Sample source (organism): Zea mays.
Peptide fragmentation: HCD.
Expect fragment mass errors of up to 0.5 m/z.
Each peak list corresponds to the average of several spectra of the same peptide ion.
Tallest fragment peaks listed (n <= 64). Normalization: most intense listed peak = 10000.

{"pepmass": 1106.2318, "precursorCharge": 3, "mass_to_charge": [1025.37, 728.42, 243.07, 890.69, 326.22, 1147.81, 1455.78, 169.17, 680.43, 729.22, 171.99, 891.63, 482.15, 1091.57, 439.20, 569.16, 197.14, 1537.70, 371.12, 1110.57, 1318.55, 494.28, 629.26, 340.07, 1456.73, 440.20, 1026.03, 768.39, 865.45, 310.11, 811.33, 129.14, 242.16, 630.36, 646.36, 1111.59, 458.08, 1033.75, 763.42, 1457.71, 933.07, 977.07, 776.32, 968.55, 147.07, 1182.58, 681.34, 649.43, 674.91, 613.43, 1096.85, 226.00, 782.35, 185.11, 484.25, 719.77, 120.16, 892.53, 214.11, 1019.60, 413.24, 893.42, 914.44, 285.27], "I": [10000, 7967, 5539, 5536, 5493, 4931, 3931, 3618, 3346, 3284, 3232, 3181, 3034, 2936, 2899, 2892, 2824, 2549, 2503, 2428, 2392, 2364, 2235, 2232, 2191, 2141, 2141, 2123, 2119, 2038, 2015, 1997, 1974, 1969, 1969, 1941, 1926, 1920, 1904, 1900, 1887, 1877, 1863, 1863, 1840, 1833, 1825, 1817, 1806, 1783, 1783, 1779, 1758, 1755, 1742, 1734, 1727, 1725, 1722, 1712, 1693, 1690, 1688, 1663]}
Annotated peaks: 147.07 is y1 +K; 310.11 is y2 +Y; 494.28 is y4 +AL; 680.43 is y6 +AD; 1455.78 is y13; 977.07 is y18^2; 1091.57 is y20^2 +NN[+0.9840]; 1147.81 is y21^2 +L; 1318.55 is y24^2 +NQV; 1537.70 is y28^2; 171.99 is b2 +NG; 243.07 is b3 +A; 340.07 is b4 +P; 439.20 is b5 +V; 768.39 is b15^2; 129.14 is y1-H2O; 776.32 is y7-NH3; 226.00 is b3-NH3; 728.42 is y13^2 or y20^3; 1456.73 is y13+i
Possible peptides:
1. NGAPVEINQVLNN[+0.9840]GLLVDPHDQNAIADALYK (tentative)
2. NGAPVEINQVLN[+0.9840]NGLLVDPHDQNAIADALYK (doubtful)